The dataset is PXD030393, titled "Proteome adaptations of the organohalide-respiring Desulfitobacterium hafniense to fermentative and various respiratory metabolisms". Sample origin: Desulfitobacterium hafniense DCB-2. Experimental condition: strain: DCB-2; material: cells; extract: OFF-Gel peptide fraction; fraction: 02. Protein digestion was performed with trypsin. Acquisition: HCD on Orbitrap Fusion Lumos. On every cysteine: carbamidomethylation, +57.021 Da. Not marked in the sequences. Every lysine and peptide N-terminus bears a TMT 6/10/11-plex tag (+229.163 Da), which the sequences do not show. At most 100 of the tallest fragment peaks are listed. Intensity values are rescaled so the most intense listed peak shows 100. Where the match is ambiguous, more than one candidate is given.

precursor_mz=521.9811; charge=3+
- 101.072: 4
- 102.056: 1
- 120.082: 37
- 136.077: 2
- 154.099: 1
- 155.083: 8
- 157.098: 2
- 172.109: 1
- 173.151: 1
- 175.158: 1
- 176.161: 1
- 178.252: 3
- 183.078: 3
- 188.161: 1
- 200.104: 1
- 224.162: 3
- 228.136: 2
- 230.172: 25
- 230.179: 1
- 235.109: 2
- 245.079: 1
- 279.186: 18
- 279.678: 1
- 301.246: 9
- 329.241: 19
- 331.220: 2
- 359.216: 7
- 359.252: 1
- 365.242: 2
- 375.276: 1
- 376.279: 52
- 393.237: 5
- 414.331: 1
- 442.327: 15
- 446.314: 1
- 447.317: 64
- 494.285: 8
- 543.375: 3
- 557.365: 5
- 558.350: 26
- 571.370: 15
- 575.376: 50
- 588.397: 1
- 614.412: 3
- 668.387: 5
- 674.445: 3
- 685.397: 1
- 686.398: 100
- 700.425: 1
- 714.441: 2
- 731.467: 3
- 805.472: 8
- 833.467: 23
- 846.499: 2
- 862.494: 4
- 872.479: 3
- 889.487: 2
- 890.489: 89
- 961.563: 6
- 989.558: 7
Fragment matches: {"376.279": "y1 +K", "447.317": "y2 +A", "224.162": "y2^2", "575.376": "y3 +Q", "674.445": "y4 +V", "731.467": "y5 +G", "329.241": "b1 +V", "442.327": "b2 +L", "571.370": "b3 +E", "686.398": "b4 +D", "833.467": "b5 +F", "890.489": "b6 +G", "989.558": "b7 +V", "359.252": "y1-NH3", "557.365": "y3-H2O", "558.350": "y3-NH3", "279.678": "y3-NH3^2", "714.441": "y5-NH3", "668.387": "b4-H2O", "872.479": "b6-H2O", "301.246": "a1", "414.331": "a2", "543.375": "a3", "805.472": "a5", "862.494": "a6", "961.563": "a7", "157.098": "internal GV", "172.109": "internal QA-CO", "200.104": "internal QA", "228.136": "internal VQ", "245.079": "internal ED", "101.072": "imm Q", "102.056": "imm E", "120.082": "imm F", "230.172": "whole tag"}
Putative IDs:
  VLEDFGVQAK | 99%
Mods: only the fixed ones; Mass error: +9.0 ppm; Intensity explained: 88%; Protein match: Cell divisionFtsK/SpoIIIE (Dhaf_2954, B8FYQ4); Organism: Desulfitobacterium hafniense; Measured neutral mass: 1562.921 Da; Stretches of unproven order: none